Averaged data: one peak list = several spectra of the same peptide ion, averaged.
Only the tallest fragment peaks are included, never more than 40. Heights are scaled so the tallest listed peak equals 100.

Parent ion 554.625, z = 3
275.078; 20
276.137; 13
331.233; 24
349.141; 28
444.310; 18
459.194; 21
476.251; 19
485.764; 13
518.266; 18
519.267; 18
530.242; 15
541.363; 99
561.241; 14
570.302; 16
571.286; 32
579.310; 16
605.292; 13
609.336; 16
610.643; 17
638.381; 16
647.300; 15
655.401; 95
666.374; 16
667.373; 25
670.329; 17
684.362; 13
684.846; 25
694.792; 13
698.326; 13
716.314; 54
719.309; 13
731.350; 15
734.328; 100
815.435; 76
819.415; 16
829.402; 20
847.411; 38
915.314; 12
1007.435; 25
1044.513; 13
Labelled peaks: y3 +IAK 331.233; y4 +I 444.310; y5 +P 541.363; y6 +N 655.401; y7 +C(cam) 815.435; b2 +M(ox)K 276.137; b4 +EL 518.266; b5 +E 647.300; b6 +S 734.328; b7 +L 847.411; b8 +C(cam) 1007.435; b9^2 +N 561.241; y6-NH3 638.381; y12-H2O^2 684.846; b6-CH4SO 670.329; b6-H2O 716.314; b7-H2O 829.402; a7 819.415; internal C(cam)N 275.078
First choice: M(ox)KELESLC(cam)NPIIAK
Certainty: very high
Modified residues: oxidation on M1 and carbamidomethylation on C8
Molecular formula: C71H124N18O23S2
Calculated mass: 1660.8528 Da
Matched intensity: 66%
Bonds covered: 9 of 13
Order not shown by the fragments: M1-K2, E3-L4, I12-K14

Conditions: The biological material was derived from Zea mays. Precursor fragmentation: CID.